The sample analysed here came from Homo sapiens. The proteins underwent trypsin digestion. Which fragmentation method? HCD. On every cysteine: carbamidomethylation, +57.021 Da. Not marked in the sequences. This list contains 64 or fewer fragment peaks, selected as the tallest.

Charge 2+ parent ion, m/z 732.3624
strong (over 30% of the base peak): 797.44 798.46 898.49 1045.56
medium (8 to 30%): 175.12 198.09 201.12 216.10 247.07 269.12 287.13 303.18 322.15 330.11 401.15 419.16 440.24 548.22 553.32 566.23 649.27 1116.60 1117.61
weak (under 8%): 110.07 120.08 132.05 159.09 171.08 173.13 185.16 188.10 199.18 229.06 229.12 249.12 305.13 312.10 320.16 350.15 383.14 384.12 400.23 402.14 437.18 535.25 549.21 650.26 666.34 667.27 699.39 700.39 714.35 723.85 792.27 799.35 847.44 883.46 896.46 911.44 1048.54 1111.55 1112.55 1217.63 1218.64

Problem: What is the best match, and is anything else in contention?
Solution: MN[+0.9840]TAFTPFLHQR
Posterior probability: 99%

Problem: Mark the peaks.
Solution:
175.12: y1 +R
303.18: y2 +Q
440.24: y3 +H
553.32: y4 +L
700.39: y5 +F
797.44: y6 +P
898.49: y7 +T
1045.56: y8 +F
1116.60: y9 +A
1217.63: y10 +T
247.07: b2 +MN[+0.9840]
419.16: b4 +TA
566.23: b5 +F
667.27: b6 +T
229.06: b2-H2O
330.11: b3-H2O
401.15: b4-H2O
548.22: b5-H2O
649.27: b6-H2O
723.85: p-NH3²⁺
249.12: FT internal
320.16: TAF internal
110.07: imm. H
120.08: imm. F
1117.61: y9 isotope
1218.64: y10 isotope

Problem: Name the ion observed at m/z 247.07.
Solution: Ion: b2. m/z: 247.07. Corresponds to the first 2 residues (MN), charge 1+.

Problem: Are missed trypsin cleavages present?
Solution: No site was missed.